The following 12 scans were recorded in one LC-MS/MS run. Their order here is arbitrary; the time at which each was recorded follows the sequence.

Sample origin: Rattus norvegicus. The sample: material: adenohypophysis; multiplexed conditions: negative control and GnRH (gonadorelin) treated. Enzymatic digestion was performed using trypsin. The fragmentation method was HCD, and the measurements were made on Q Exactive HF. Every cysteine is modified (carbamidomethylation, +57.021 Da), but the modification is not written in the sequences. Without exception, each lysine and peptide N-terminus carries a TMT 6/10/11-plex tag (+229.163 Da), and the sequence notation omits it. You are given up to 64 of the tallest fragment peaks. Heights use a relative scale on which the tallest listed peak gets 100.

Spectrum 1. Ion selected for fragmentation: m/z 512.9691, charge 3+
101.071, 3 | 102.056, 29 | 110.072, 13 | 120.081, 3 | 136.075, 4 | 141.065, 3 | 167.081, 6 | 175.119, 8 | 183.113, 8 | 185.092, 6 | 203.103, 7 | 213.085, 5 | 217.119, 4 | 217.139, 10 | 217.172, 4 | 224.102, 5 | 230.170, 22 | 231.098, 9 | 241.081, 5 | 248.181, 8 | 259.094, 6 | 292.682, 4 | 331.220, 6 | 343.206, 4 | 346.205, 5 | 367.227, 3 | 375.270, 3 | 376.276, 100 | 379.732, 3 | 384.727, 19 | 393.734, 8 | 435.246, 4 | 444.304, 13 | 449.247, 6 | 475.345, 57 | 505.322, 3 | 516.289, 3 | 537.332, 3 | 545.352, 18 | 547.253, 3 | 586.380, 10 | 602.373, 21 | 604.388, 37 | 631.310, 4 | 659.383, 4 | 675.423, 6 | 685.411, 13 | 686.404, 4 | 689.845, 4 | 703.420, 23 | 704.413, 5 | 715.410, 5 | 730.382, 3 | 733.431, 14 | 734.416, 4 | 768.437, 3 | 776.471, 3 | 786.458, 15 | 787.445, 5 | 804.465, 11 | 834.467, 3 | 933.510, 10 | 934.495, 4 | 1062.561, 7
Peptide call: TLTGTTEEVK (prob. 99%)
Peaks accounted for: 102.056 is imm E | 185.092 is int TT-H2O | 203.103 is int TT | 213.085 is int TE-H2O | 230.170 is cleaved tag | 231.098 is int TE | 241.081 is int EE-H2O | 259.094 is int EE | 331.220 is b_1 | 376.276 is y_1 | 444.304 is b_2 | 475.345 is y_2 | 545.352 is b_3 | 586.380 is y_3-H2O | 602.373 is b_4 | 604.388 is y_3 | 675.423 is a_5 | 685.411 is b_5-H2O | 703.420 is b_5 | 733.431 is y_4 | 776.471 is a_6 | 786.458 is b_6-H2O | 804.465 is b_6 | 933.510 is b_7 | 1062.561 is b_8
Elution time: 27.8 minutes

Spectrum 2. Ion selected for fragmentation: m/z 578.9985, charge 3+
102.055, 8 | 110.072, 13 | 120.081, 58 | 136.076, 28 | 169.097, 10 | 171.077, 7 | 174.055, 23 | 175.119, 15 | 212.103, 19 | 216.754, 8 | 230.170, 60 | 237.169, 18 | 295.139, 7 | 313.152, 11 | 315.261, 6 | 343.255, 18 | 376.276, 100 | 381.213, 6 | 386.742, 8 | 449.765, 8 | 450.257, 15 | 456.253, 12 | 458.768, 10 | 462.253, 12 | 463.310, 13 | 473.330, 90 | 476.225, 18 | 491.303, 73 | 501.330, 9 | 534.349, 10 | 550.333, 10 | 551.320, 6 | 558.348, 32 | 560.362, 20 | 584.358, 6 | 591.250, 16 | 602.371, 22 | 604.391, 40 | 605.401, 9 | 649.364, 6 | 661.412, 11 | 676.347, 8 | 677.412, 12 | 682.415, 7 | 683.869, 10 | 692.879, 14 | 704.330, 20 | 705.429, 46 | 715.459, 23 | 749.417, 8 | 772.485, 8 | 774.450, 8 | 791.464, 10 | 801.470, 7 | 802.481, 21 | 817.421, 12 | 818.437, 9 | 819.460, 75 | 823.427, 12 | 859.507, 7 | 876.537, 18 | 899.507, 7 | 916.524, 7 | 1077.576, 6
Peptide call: LGTGFNPNTLDK (prob. 99%)
Peaks accounted for: 120.081 is imm F | 212.103 is int NP | 230.170 is cleaved tag | 295.139 is int PNT-H2O | 313.152 is int PNT | 315.261 is a_1 | 343.255 is b_1 | 376.276 is y_1 | 449.765 is y_6-H2O²⁺ | 450.257 is y_6-NH3²⁺ | 458.768 is y_6²⁺ | 473.330 is a_3 | 491.303 is y_2 | 501.330 is b_3 | 558.348 is b_4 | 604.391 is y_3 | 705.429 is y_4 | 791.464 is a_6 | 801.470 is y_5-H2O | 819.460 is b_6 | 899.507 is y_6-NH3 | 916.524 is b_7
Elution time: 43.0 minutes

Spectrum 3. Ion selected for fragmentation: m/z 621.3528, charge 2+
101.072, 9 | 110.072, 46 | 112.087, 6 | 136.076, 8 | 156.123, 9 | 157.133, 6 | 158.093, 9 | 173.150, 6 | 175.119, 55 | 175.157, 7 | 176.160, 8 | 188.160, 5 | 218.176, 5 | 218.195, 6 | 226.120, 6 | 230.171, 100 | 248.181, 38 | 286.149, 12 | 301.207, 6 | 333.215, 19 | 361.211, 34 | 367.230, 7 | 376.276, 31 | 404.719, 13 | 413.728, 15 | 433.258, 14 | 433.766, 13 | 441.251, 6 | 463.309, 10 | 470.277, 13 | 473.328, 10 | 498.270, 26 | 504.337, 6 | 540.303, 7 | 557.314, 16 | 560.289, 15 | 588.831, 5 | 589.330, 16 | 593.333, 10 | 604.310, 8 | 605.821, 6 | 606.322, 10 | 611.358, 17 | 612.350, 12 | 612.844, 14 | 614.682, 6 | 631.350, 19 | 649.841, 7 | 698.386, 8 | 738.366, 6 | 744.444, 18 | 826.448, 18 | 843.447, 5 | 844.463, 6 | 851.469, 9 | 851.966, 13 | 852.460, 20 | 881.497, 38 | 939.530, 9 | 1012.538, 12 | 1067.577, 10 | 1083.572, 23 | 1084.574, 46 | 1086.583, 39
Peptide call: MHLSQIQR (prob. 99%)
Peaks accounted for: 101.072 is imm Q | 110.072 is imm H | 112.087 is imm R-NH3 | 158.093 is y_1-NH3 | 175.119 is y_1 | 230.171 is cleaved tag | 286.149 is y_2-NH3 | 333.215 is a_1 | 361.211 is b_1 | 404.719 is b_5-H2O²⁺ | 413.728 is b_5²⁺ | 441.251 is y_7²⁺ | 470.277 is b_6²⁺ | 498.270 is b_2 | 611.358 is b_3 | 612.350 is prec-H2O²⁺ | 612.844 is prec-NH3²⁺ | 631.350 is y_5 | 698.386 is b_4 | 744.444 is y_6 | 826.448 is b_5 | 881.497 is y_7 | 939.530 is b_6 | 1067.577 is b_7
Elution time: 20.2 minutes

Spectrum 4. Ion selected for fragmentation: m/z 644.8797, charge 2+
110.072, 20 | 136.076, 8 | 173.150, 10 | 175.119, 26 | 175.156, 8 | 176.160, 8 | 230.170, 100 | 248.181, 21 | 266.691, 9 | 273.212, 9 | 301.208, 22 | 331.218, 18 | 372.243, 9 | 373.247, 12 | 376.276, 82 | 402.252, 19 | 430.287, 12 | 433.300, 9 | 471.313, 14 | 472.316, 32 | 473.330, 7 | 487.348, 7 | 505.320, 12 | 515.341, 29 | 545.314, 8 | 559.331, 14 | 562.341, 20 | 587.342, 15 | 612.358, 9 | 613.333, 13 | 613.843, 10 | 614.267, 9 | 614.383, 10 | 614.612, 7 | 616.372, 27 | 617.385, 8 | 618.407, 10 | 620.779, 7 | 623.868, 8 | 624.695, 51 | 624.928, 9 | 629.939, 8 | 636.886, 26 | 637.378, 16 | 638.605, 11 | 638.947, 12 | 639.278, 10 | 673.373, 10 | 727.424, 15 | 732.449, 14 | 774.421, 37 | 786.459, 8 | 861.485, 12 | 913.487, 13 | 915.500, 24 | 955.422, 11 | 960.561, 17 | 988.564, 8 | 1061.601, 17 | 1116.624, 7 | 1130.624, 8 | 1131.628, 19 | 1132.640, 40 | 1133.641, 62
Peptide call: ATLPDADK (prob. 95%)
Peaks accounted for: 230.170 is cleaved tag | 273.212 is a_1 | 301.208 is b_1 | 376.276 is y_1 | 402.252 is b_2 | 487.348 is a_3 | 515.341 is b_3 | 545.314 is y_3-NH3 | 562.341 is y_3 | 727.424 is b_5 | 774.421 is y_5 | 913.487 is b_7 | 988.564 is y_7
Elution time: 26.9 minutes

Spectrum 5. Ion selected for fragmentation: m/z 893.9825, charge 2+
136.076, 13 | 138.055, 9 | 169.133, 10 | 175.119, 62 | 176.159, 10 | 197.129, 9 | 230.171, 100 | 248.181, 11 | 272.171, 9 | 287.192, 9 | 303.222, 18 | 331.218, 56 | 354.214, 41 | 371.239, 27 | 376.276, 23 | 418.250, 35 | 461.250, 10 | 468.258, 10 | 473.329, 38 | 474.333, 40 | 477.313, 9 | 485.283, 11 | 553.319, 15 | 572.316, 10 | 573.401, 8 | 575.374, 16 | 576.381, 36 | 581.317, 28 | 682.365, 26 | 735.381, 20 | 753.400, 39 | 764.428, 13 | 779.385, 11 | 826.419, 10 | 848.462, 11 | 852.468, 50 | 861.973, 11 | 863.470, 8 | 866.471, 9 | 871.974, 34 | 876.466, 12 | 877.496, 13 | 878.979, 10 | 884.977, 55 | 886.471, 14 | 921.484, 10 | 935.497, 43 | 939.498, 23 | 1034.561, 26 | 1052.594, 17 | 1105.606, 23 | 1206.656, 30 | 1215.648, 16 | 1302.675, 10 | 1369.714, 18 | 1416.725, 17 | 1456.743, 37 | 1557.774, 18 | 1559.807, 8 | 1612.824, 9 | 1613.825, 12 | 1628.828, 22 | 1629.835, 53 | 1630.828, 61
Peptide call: TSYTAVSLYSNPVR (prob. 99%)
Peaks accounted for: 136.076 is imm Y | 169.133 is int PV-CO | 175.119 is y_1 | 197.129 is int PV | 230.171 is cleaved tag | 303.222 is a_1 | 331.218 is b_1 | 354.214 is y_3-NH3 | 371.239 is y_3 | 418.250 is b_2 | 468.258 is y_8²⁺ | 485.283 is y_4 | 553.319 is a_3 | 572.316 is y_5 | 581.317 is b_3 | 682.365 is b_4 | 735.381 is y_6 | 753.400 is b_5 | 848.462 is y_7 | 852.468 is b_6 | 884.977 is prec-H2O²⁺ | 921.484 is b_7-H2O | 935.497 is y_8 | 939.498 is b_7 | 1034.561 is y_9 | 1052.594 is b_8 | 1105.606 is y_10 | 1206.656 is y_11 | 1215.648 is b_9 | 1302.675 is b_10 | 1369.714 is y_12 | 1416.725 is b_11 | 1456.743 is y_13 | 1612.824 is b_13 | 1613.825 is b_13+i
Elution time: 37.5 minutes

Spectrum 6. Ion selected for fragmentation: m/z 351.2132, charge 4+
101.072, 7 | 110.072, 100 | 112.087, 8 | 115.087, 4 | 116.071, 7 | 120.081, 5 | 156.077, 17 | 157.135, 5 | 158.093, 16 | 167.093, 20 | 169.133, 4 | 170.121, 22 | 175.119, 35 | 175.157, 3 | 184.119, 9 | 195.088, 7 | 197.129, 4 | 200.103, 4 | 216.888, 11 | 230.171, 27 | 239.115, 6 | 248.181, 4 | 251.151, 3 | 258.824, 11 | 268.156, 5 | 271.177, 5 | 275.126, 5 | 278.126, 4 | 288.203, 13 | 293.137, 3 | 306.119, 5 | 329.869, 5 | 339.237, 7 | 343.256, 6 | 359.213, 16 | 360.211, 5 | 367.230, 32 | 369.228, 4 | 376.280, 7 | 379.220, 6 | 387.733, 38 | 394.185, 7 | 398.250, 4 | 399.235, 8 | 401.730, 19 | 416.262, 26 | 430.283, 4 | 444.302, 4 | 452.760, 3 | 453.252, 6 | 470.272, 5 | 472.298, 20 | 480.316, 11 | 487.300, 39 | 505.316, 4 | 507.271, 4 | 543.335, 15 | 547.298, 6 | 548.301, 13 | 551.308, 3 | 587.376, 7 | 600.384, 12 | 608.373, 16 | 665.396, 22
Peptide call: HLQGHLAQLR (prob. 99%)
Peaks accounted for: 101.072 is imm Q | 110.072 is imm H | 112.087 is imm R-NH3 | 158.093 is y_1-NH3 | 167.093 is int GH-CO | 175.119 is y_1 | 184.119 is b_1²⁺ | 195.088 is int GH | 200.103 is int AQ | 230.171 is cleaved tag | 251.151 is int HL | 268.156 is b_5³⁺ | 271.177 is y_2-NH3 | 288.203 is y_2 | 339.237 is a_1 | 367.230 is b_1 | 369.228 is y_6²⁺ | 398.250 is y_3-H2O | 399.235 is y_3-NH3 | 401.730 is b_5²⁺ | 416.262 is y_3 | 453.252 is y_8-NH3²⁺ | 470.272 is y_4-NH3 | 480.316 is b_2 | 487.300 is y_4 | 600.384 is y_5 | 608.373 is b_3 | 665.396 is b_4
Elution time: 17.9 minutes

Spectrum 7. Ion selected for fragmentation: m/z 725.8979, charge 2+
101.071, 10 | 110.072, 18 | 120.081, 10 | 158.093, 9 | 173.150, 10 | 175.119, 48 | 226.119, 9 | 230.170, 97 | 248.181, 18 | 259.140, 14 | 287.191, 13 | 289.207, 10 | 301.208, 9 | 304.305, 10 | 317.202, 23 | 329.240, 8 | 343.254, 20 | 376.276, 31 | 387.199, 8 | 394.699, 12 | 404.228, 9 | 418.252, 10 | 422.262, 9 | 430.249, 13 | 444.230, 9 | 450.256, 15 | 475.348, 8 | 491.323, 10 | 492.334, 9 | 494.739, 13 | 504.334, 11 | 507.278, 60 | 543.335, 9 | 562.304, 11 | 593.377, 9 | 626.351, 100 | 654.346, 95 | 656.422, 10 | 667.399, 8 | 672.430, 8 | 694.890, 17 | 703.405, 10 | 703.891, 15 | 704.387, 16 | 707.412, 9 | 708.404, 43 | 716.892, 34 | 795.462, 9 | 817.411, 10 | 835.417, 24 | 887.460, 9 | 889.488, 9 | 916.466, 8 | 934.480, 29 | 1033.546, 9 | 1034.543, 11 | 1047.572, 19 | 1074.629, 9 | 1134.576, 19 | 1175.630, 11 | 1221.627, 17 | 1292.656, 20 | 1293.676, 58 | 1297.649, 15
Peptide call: STGSWSVLQTR (prob. 99%)
Peaks accounted for: 101.071 is imm Q | 158.093 is y_1-NH3 | 175.119 is y_1 | 230.170 is cleaved tag | 259.140 is y_2-NH3 | 289.207 is a_1 | 317.202 is b_1 | 387.199 is y_3-NH3 | 404.228 is y_3 | 418.252 is b_2 | 562.304 is b_4 | 703.405 is y_6 | 716.892 is prec-H2O²⁺ | 817.411 is b_6-H2O | 835.417 is b_6 | 889.488 is y_7 | 916.466 is b_7-H2O | 934.480 is b_7 | 1033.546 is y_9 | 1034.543 is y_9+i | 1047.572 is b_8 | 1134.576 is y_10 | 1175.630 is b_9
Elution time: 34.6 minutes

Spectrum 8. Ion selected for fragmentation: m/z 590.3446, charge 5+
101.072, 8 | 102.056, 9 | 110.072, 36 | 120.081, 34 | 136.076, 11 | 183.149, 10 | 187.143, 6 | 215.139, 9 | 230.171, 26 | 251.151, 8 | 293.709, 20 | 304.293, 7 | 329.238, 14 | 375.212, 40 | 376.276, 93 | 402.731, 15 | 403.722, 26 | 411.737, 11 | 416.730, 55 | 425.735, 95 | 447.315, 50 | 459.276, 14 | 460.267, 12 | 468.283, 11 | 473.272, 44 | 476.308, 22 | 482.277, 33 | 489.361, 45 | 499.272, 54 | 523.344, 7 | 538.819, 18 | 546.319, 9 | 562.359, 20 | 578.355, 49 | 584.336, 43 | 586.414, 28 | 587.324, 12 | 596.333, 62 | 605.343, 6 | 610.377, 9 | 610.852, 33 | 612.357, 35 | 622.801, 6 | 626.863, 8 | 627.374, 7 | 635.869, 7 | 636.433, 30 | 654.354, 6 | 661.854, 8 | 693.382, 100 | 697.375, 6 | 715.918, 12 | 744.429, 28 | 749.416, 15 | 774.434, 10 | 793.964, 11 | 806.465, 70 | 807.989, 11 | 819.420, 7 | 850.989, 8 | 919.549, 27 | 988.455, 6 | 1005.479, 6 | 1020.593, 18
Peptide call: IDFEKEPLGVNAQGQQVFLK (prob. 99%)
Peaks accounted for: 101.072 is imm Q | 102.056 is imm E | 120.081 is imm F | 230.171 is cleaved tag | 376.276 is y_1 | 489.361 is y_2 | 605.343 is b_3 | 610.852 is b_6²⁺ | 636.433 is y_3 | 715.918 is b_8²⁺ | 744.429 is b_9²⁺ | 793.964 is b_10²⁺ | 850.989 is b_11²⁺
Elution time: 47.5 minutes

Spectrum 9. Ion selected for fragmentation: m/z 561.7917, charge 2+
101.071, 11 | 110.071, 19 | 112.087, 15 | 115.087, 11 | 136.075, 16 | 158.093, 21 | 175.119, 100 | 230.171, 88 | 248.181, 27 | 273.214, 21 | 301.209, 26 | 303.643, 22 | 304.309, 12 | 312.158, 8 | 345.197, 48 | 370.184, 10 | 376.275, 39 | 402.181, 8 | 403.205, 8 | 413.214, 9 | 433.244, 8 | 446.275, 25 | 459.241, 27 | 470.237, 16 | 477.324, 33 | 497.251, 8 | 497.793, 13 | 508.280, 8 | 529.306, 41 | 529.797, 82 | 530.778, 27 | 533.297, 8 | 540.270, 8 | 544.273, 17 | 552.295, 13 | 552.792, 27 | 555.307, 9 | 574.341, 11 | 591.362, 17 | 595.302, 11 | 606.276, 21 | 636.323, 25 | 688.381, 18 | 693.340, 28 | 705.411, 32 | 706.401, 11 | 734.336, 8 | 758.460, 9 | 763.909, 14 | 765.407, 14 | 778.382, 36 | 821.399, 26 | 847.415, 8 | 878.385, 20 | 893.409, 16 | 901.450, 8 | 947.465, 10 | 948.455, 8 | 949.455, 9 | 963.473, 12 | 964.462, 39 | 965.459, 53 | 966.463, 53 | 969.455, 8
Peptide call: DYQGPGTR (prob. 98%)
Peaks accounted for: 101.071 is imm Q | 112.087 is imm R-NH3 | 136.075 is imm Y | 158.093 is y_1-NH3 | 175.119 is y_1 | 230.171 is cleaved tag | 345.197 is b_1 | 413.214 is y_4-NH3 | 470.237 is y_5-NH3 | 636.323 is b_3 | 693.340 is b_4 | 778.382 is y_7 | 847.415 is b_6 | 948.455 is b_7 | 949.455 is b_7+i
Elution time: 12.7 minutes

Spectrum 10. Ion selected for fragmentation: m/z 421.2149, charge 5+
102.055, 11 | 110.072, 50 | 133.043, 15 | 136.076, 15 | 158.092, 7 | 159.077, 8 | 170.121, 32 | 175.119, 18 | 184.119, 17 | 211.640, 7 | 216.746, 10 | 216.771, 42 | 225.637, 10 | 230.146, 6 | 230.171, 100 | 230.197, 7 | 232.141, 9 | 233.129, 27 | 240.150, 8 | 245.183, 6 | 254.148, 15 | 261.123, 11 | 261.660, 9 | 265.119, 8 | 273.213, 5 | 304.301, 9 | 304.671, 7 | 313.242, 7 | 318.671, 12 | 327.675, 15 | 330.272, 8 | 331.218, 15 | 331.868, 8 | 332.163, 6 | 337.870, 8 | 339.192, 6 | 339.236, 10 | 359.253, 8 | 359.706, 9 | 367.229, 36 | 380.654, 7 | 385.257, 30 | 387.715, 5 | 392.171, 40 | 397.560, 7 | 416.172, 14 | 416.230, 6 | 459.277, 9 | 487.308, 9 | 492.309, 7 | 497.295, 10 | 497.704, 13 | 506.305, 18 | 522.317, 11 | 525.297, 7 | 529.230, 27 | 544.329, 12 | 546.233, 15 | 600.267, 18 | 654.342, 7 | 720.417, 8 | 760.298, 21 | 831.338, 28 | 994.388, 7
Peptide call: HTGEKPYACAHCGR (prob. 99%)
Peaks accounted for: 102.055 is imm E | 110.072 is imm H | 133.043 is imm C(cam) | 136.076 is imm Y | 158.092 is y_1-NH3 | 159.077 is int TG | 175.119 is y_1 | 184.119 is b_1²⁺ | 225.637 is b_2-H2O²⁺ | 230.171 is cleaved tag | 232.141 is y_2 | 233.129 is int PY-CO | 254.148 is b_3-H2O²⁺ | 261.123 is int PY | 265.119 is y_4²⁺ | 318.671 is b_4-H2O²⁺ | 327.675 is b_4²⁺ | 332.163 is int PYA | 337.870 is b_5³⁺ | 339.236 is a_1 | 367.229 is b_1 | 380.654 is y_6²⁺ | 392.171 is y_3 | 416.172 is y_7²⁺ | 487.308 is int EK | 497.704 is y_8²⁺ | 506.305 is b_5²⁺ | 525.297 is b_3 | 529.230 is y_4 | 544.329 is int GEK | 546.233 is y_9²⁺ | 600.267 is y_5 | 654.342 is b_4 | 760.298 is y_6 | 831.338 is y_7 | 994.388 is y_8
Elution time: 9.7 minutes

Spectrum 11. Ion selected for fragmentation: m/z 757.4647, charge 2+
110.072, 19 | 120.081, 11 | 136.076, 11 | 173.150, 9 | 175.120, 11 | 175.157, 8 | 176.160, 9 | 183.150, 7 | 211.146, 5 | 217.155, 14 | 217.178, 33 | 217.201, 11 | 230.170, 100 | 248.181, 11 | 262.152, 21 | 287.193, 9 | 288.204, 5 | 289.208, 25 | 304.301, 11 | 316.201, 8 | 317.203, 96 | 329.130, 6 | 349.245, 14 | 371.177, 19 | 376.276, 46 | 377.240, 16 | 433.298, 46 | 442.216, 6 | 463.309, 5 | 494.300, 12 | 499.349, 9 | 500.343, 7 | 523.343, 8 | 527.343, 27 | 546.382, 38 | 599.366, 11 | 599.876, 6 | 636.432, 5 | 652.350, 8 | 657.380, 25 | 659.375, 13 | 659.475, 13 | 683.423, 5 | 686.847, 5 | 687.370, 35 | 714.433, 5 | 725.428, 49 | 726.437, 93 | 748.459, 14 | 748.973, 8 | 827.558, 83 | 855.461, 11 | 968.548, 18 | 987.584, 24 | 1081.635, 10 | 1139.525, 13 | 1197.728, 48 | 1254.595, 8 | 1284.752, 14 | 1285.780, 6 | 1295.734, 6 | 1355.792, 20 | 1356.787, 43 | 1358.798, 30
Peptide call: SPICPALLGK (prob. 99%)
Peaks accounted for: 183.150 is int PI-CO | 211.146 is int PI | 230.170 is cleaved tag | 289.208 is a_1 | 317.203 is b_1 | 329.130 is int CPA | 371.177 is int PIC | 376.276 is y_1 | 433.298 is y_2 | 442.216 is int ICPA | 494.300 is y_7²⁺ | 499.349 is a_3 | 527.343 is b_3 | 546.382 is y_3 | 599.366 is y_9²⁺ | 652.350 is int PICPAL | 659.375 is a_4 | 687.370 is b_4 | 748.459 is prec-H2O²⁺ | 827.558 is y_6 | 855.461 is b_6 | 968.548 is b_7 | 987.584 is y_7 | 1081.635 is b_8 | 1197.728 is y_9
Elution time: 45.2 minutes

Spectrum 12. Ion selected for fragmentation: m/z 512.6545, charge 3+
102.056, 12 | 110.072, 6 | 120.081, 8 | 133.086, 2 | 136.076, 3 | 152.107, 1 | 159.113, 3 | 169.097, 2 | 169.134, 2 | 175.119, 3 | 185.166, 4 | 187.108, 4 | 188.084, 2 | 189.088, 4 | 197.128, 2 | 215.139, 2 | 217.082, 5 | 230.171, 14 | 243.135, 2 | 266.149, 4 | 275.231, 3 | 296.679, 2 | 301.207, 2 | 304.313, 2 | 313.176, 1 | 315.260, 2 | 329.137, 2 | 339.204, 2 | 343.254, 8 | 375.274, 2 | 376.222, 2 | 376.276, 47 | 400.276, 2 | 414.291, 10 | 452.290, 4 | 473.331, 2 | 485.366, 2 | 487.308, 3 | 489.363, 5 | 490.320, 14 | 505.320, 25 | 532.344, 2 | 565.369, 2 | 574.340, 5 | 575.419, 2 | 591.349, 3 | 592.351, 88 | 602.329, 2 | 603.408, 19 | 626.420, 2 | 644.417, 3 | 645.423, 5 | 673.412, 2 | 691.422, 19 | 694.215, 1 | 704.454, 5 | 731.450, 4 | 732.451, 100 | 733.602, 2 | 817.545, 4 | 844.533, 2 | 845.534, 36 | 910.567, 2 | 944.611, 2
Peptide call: LFLEIVSEK (prob. 99%)
Peaks accounted for: 102.056 is imm E | 120.081 is imm F | 159.113 is int VS-CO | 169.097 is int VS-H2O | 187.108 is int VS | 189.088 is int SE-CO | 215.139 is int LE-CO | 217.082 is int SE | 230.171 is cleaved tag | 243.135 is int LE | 296.679 is y_3²⁺ | 315.260 is a_1 | 343.254 is b_1 | 376.276 is y_1 | 487.308 is y_2-H2O | 490.320 is b_2 | 505.320 is y_2 | 574.340 is y_3-H2O | 592.351 is y_3 | 603.408 is b_3 | 673.412 is y_4-H2O | 691.422 is y_4 | 704.454 is a_4 | 732.451 is b_4 | 817.545 is a_5 | 845.534 is b_5 | 944.611 is b_6
Elution time: 52.1 minutes